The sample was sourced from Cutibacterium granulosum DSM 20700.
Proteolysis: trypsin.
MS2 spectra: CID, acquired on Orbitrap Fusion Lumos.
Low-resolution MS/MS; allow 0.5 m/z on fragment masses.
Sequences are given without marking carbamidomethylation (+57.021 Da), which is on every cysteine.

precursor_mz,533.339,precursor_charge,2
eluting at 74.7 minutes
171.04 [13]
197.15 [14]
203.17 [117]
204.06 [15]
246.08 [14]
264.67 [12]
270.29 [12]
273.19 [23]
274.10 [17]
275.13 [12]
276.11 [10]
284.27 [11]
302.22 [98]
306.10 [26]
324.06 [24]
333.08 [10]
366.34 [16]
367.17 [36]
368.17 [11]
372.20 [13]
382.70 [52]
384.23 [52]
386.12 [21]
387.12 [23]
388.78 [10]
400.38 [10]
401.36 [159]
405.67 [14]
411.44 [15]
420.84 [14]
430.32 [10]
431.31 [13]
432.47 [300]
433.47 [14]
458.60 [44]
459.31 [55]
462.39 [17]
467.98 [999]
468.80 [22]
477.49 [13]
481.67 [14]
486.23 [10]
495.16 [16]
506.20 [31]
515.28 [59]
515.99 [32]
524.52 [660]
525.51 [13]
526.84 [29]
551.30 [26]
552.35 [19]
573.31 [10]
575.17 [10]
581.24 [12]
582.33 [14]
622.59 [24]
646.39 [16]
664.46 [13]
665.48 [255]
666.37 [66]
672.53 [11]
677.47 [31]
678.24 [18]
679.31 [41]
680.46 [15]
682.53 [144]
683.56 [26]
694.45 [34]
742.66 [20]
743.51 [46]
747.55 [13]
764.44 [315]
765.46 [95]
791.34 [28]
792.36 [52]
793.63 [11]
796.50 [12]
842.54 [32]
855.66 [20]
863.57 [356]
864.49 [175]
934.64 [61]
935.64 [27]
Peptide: QVGVPAIVVAL (very strong)
Modifications: none
Formula: C50H88N12O13
Matched intensity: 50%
Bond coverage: 5 of 10
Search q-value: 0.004
Source protein: Elongation factor Tu (tuf, U1G9Y4)
Protein's organism: Cutibacterium granulosum
Assigned peaks: y2 203.17, y3 302.22, b4-NH3 367.17, b4-NH3 13C 368.17, b4 384.23, y4 401.36, p-H2O++ 524.52, b7 665.48, b7 13C 666.37, y7 682.53, y7 13C 683.56, b8 764.44, b8 13C 765.46, b9 863.57, b9 13C 864.49, b10 934.64, b10 13C 935.64